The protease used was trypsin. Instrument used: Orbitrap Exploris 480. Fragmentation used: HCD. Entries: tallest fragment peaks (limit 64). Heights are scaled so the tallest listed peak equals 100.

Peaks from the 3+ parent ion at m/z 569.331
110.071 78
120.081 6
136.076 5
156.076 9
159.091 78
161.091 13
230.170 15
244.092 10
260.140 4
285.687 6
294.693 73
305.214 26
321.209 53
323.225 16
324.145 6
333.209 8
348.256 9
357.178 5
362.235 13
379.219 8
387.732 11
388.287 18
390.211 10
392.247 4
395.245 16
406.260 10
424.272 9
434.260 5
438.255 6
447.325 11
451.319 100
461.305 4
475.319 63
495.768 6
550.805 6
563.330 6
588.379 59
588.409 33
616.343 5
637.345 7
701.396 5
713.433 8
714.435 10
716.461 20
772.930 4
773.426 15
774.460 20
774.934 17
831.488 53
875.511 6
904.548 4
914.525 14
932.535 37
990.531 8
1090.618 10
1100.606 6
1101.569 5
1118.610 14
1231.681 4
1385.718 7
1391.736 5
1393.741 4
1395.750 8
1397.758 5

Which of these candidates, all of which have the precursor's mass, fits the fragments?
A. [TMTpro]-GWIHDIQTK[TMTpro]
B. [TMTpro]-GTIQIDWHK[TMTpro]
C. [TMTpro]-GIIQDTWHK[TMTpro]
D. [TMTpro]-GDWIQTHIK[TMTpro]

The answer is C.

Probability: 99%
What each peak is: 110.071 is imm(H) | 159.091 is imm(W) | 244.092 is internal QD | 294.693 is y2²⁺ | 305.214 is whole tag | 324.145 is internal WH | 357.178 is internal IQD | 362.235 is b1 | 379.219 is y3-NH3²⁺ | 387.732 is y3²⁺ | 438.255 is y4²⁺ | 447.325 is a2 | 451.319 is y1 | 475.319 is b2 | 495.768 is y5²⁺ | 563.330 is prec-H2O³⁺ | 588.379 is y2 | 588.409 is b3 | 616.343 is y7²⁺ | 716.461 is b4 | 774.460 is y3 | 831.488 is b5 | 875.511 is y4 | 914.525 is b6-H2O | 932.535 is b6 | 990.531 is y5 | 1090.618 is a7 | 1100.606 is b7-H2O | 1118.610 is b7 | 1231.681 is y7